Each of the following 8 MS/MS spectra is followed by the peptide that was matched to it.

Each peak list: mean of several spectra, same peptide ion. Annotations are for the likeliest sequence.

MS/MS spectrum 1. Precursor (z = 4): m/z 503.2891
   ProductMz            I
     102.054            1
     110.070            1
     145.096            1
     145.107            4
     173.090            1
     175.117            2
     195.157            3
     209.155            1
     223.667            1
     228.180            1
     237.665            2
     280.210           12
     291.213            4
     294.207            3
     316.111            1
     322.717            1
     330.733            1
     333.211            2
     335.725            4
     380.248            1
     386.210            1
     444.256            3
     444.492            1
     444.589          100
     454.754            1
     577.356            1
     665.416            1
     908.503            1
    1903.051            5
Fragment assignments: 291.21 [y1 +K[iTRAQ4plex]] | 665.42 [y4 +AFR] | 333.21 [y4++] | 908.50 [y6 +NE] | 454.75 [y6++] | 209.16 [b1++ +[iTRAQ4plex]-K[iTRAQ4plex]] | 237.67 [b2++ +G] | 294.21 [b3++ +L] | 380.25 [b5++ +TA] | 577.36 [y3-NH3] | 335.73 [b4-H2O++] | 102.05 [Imm-E] | 145.11 [cleaved tag]
Peptide call: [iTRAQ4plex]-K[iTRAQ4plex]GLTAEDVNEAFRK[iTRAQ4plex]
Confidence in the match: probable, 90%
Modifications: an iTRAQ 4-plex tag on the N-terminus, an iTRAQ 4-plex tag on K1 and an iTRAQ 4-plex tag on K14 | Theoretical neutral mass: 2009.1271 Da | Protein: Glyceraldehyde-3-phosphate dehydrogenase GAPB, chloroplastic (GAPB, P25857) | Species: Arabidopsis thaliana | Stretches of unproven order: T4-A5, E6-V8, N9-E10, A11-R13

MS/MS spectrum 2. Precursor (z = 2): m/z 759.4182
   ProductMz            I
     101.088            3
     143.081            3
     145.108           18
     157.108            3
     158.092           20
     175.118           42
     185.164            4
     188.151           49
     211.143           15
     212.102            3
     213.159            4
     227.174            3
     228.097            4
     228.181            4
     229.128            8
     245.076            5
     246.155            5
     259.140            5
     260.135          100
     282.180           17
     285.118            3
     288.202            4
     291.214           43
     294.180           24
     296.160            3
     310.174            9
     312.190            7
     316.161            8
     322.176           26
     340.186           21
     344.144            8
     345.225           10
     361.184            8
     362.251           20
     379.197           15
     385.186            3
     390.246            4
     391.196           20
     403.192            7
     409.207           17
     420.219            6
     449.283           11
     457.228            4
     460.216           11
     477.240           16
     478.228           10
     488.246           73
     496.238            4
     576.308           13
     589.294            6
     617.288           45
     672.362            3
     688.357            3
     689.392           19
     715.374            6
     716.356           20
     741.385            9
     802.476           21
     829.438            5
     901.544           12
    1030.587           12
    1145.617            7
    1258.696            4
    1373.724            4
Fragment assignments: 175.12 [y1 +R] | 420.22 [y4 +GST] | 477.24 [y5 +G] | 576.31 [y6 +V] | 689.39 [y7 +L] | 802.48 [y8 +I] | 901.54 [y9 +V] | 1030.59 [y10 +E] | 1145.62 [y11 +D] | 1258.70 [y12 +I] | 260.14 [b1 +[iTRAQ4plex]-D] | 488.25 [b3 +ID] | 617.29 [b4 +E] | 716.36 [b5 +V] | 829.44 [b6 +I] | 157.11 [y1-H2O] | 158.09 [y1-NH3] | 259.14 [y2-NH3] | 403.19 [y4-NH3] | 460.22 [y5-NH3] | 672.36 [y7-NH3] | 345.23 [a2] | 589.29 [a4] | 688.36 [a5] | 185.16 [int(VI-CO)] | 213.16 [int(VI)] | 227.17 [int(IL)] | 245.08 [int(DE)] | 344.14 [int(DEV)] | 457.23 [int(IDEV)] | 145.11 [cleaved tag]
Peptide call: [iTRAQ4plex]-DIDEVILVGGSTR
Confidence in the match: confident, 99%
Modifications: an iTRAQ 4-plex tag on the N-terminus | Theoretical neutral mass: 1516.8219 Da | Stretches of unproven order: G10-T12

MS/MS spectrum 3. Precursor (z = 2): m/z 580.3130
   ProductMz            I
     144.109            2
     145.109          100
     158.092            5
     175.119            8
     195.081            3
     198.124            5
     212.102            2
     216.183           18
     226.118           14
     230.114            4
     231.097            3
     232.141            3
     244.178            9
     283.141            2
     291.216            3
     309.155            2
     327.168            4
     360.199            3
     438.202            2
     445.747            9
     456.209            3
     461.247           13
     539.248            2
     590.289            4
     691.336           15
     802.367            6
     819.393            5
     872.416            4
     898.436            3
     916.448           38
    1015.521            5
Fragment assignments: 175.12 [y1 +R] | 232.14 [y2 +G] | 360.20 [y3 +Q] | 461.25 [y4 +T] | 590.29 [y5 +E] | 691.34 [y6 +T] | 819.39 [y7 +Q] | 916.45 [y8 +P] | 244.18 [b1 +[iTRAQ4plex]-V] | 158.09 [y1-NH3] | 802.37 [y7-NH3] | 898.44 [y8-H2O] | 216.18 [a1] | 198.12 [int(PQ-CO)] | 212.10 [int(QT-H2O)] | 226.12 [int(PQ)] | 230.11 [int(QT)] | 231.10 [int(TE)] | 309.16 [int(PQT-H2O)] | 327.17 [int(PQT)] | 456.21 [int(PQTE)] | 145.11 [cleaved tag]
Peptide call: [iTRAQ4plex]-VPQTETQGR
Confidence in the match: confident, 99%
Modifications: an iTRAQ 4-plex tag on the N-terminus | Theoretical neutral mass: 1158.6115 Da | Protein: Peptide chain release factor APG3, chloroplastic (APG3, Q8RX79) | Species: Arabidopsis thaliana | Stretches of unproven order: none

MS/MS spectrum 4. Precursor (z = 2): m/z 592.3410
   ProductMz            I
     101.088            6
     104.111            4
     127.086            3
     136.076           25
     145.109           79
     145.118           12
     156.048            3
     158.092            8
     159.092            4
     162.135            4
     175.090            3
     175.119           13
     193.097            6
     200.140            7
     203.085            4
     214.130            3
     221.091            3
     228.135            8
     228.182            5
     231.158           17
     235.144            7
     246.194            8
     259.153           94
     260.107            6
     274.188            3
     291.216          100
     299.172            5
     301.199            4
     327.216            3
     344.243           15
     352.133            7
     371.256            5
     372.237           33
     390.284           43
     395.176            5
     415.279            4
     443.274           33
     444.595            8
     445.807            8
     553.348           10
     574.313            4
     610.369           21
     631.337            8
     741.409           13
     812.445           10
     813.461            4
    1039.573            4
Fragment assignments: 291.22 [y1 +K[iTRAQ4plex]] | 390.28 [y2 +V] | 553.35 [y3 +Y] | 610.37 [y4 +G] | 741.41 [y5 +M] | 812.45 [y6 +A] | 259.15 [b1 +[iTRAQ4plex]-N] | 372.24 [b2 +I] | 443.27 [b3 +A] | 574.31 [b4 +M] | 631.34 [b5 +G] | 274.19 [y1-NH3] | 231.16 [a1] | 344.24 [a2] | 415.28 [a3] | 175.09 [int(AM-CO)] | 193.10 [int(GY-CO)] | 203.09 [int(AM)] | 221.09 [int(GY)] | 260.11 [int(AMG)] | 352.13 [int(MGY)] | 136.08 [Imm-Y] | 145.11 [cleaved tag] | 813.46 [y6 13C]
Peptide call: [iTRAQ4plex]-NIAMGYVK[iTRAQ4plex]
Confidence in the match: confident, 99%
Modifications: an iTRAQ 4-plex tag on the N-terminus and an iTRAQ 4-plex tag on K8 | Theoretical neutral mass: 1182.6674 Da | Protein: Aminomethyltransferase, mitochondrial (GDCST, O65396) | Species: Arabidopsis thaliana | Stretches of unproven order: none

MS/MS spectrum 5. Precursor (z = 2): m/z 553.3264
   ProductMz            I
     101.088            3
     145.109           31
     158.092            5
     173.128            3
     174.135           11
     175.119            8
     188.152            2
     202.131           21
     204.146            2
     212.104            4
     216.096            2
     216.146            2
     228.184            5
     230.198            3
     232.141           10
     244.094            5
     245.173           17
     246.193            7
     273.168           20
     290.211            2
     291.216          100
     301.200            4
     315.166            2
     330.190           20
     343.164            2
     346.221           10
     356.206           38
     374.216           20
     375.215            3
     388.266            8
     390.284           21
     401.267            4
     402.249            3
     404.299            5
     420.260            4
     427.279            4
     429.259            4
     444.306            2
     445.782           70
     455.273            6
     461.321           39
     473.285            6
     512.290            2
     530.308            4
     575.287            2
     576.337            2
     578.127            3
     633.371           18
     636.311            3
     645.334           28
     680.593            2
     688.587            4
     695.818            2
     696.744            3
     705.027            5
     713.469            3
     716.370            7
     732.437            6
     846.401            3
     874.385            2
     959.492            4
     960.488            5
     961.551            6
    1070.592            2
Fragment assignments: 291.22 [y1 +K[iTRAQ4plex]] | 390.28 [y2 +V] | 461.32 [y3 +A] | 633.37 [y5 +GD] | 732.44 [y6 +V] | 202.13 [b1 +[iTRAQ4plex]-G] | 273.17 [b2 +A] | 374.22 [b3 +T] | 473.29 [b4 +V] | 530.31 [b5 +G] | 645.33 [b6 +D] | 716.37 [b7 +A] | 356.21 [b3-H2O] | 455.27 [b4-H2O] | 174.14 [a1] | 245.17 [a2] | 346.22 [a3] | 244.09 [int(GDA)] | 343.16 [int(VGDA)] | 145.11 [cleaved tag] | 375.22 [b3 13C]
Peptide call: [iTRAQ4plex]-GATVGDAVK[iTRAQ4plex]
Confidence in the match: confident, 99%
Modifications: an iTRAQ 4-plex tag on the N-terminus and an iTRAQ 4-plex tag on K9 | Theoretical neutral mass: 1104.6383 Da | Protein: Mitochondrial phosphate carrier protein 3, mitochondrial (MPT3, Q9FMU6) | Species: Arabidopsis thaliana | Stretches of unproven order: none

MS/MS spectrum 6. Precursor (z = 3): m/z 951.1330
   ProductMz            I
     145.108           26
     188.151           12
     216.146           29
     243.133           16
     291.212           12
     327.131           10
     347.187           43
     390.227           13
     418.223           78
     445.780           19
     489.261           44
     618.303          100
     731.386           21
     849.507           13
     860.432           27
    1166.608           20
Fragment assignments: 291.21 [y1 +K[iTRAQ4plex]] | 849.51 [y6] | 1166.61 [y9 +GEM] | 216.15 [b1 +[iTRAQ4plex]-A] | 347.19 [b2 +M] | 418.22 [b3 +A] | 489.26 [b4 +A] | 618.30 [b5 +E] | 731.39 [b6 +I] | 860.43 [b7 +E] | 188.15 [a1] | 390.23 [a3] | 243.13 [int(EI)] | 327.13 [int(PND)] | 145.11 [cleaved tag]
Peptide call: [iTRAQ4plex]-AMAAEIEVVDGPNDEGEMFTRPGK[iTRAQ4plex]
Confidence in the match: probable, 90%
Modifications: an iTRAQ 4-plex tag on the N-terminus and an iTRAQ 4-plex tag on K24 | Theoretical neutral mass: 2850.3772 Da | Stretches of unproven order: V8-E15, G16-M18, F19-G23

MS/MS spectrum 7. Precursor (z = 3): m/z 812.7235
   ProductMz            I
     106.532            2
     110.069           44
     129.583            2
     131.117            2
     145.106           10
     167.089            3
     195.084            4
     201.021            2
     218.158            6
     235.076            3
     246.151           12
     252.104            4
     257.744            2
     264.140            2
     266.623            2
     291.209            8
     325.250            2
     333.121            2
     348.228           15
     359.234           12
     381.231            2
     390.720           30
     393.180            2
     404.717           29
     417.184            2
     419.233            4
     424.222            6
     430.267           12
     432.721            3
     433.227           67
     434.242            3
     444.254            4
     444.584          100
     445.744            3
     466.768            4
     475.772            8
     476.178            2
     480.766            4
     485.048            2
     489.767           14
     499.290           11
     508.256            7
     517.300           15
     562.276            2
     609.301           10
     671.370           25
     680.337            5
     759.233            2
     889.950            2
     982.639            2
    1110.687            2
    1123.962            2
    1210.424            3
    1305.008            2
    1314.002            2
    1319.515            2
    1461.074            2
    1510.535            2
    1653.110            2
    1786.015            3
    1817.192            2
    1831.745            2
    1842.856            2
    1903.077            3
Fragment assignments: 291.21 [y1 +K[iTRAQ4plex]] | 348.23 [y2 +G] | 508.26 [y3 +C[Carbamidomethyl]] | 609.30 [y4 +T] | 680.34 [y5 +A] | 246.15 [b1 +[iTRAQ4plex]-T] | 359.23 [b2 +I] | 430.27 [b3 +A] | 517.30 [b4 +S] | 671.37 [b6 +PG] | 404.72 [b7++ +H] | 433.23 [b8++ +G] | 489.77 [b9++ +I] | 499.29 [b4-H2O] | 424.22 [b8-H2O++] | 480.77 [b9-H2O++] | 218.16 [a1] | 167.09 [int(GH-CO)] | 195.08 [int(GH)] | 252.10 [int(GHG)] | 333.12 [int(ATC[Carbamidomethyl])] | 110.07 [Imm-H] | 145.11 [cleaved tag]
Peptide call: [iTRAQ4plex]-TIASPGHGIMAMDESNATC[Carbamidomethyl]GK[iTRAQ4plex]
Confidence in the match: confident, 99%
Modifications: an iTRAQ 4-plex tag on the N-terminus, carbamidomethylation on C19 and an iTRAQ 4-plex tag on K21 | Theoretical neutral mass: 2435.1487 Da | Protein: Fructose-bisphosphate aldolase 1, chloroplastic (FBA1, Q9SJU4) | Species: Arabidopsis thaliana | Stretches of unproven order: P5-G6, M10-N16

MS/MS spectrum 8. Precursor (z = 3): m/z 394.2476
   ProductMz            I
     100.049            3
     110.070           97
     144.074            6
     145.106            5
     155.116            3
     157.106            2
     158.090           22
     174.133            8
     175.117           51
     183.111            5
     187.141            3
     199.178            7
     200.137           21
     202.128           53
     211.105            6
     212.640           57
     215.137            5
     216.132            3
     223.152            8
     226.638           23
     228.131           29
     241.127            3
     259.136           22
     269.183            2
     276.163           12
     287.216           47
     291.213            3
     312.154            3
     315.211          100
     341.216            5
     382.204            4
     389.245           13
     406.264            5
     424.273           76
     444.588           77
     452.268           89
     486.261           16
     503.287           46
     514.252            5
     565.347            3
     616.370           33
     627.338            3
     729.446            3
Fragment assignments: 175.12 [y1 +R] | 276.16 [y2 +T] | 389.25 [y3 +L] | 503.29 [y4 +N] | 616.37 [y5 +I] | 729.45 [y6 +I] | 202.13 [b1 +[iTRAQ4plex]-G] | 315.21 [b2 +I] | 452.27 [b3 +H] | 226.64 [b3++] | 565.35 [b4 +I] | 157.11 [y1-H2O] | 158.09 [y1-NH3] | 259.14 [y2-NH3] | 486.26 [y4-NH3] | 174.13 [a1] | 287.22 [a2] | 424.27 [a3] | 187.14 [int(LT-CO)] | 200.14 [int(IN-CO)] | 215.14 [int(LT)] | 228.13 [int(IN)] | 341.22 [int(IIN)] | 110.07 [Imm-H] | 145.11 [cleaved tag]
Peptide call: [iTRAQ4plex]-GIHIINLTR
Confidence in the match: confident, 99%
Modifications: an iTRAQ 4-plex tag on the N-terminus | Theoretical neutral mass: 1179.7210 Da | Protein: Small ribosomal subunit protein uS2c (rps2, P56797) | Species: Arabidopsis thaliana | Stretches of unproven order: none

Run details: The sample was obtained from Arabidopsis thaliana. Fragmentation method: HCD.